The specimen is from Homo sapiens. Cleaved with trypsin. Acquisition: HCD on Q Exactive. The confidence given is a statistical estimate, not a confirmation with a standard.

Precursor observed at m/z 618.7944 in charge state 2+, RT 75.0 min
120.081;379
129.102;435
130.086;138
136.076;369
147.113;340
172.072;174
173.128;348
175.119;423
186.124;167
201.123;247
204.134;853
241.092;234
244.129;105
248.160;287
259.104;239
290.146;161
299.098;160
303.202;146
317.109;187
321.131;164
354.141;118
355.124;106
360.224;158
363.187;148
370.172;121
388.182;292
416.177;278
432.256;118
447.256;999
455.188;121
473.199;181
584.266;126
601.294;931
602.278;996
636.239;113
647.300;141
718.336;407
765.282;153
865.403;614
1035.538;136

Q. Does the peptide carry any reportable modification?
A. No, there is none to report.

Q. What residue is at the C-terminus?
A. The residue is arginine (R).

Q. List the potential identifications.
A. GNSLFAEVEDR
Certainty: 0.99

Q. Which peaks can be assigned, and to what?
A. y7 (865.403); y1 (175.119); y6 (718.336); imm. F (120.081); b3 (259.104); b3-H2O (241.092); b2 (172.072); y2 (290.146); y5 (647.300)

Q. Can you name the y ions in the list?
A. y1, y2, y5, y6 and y7.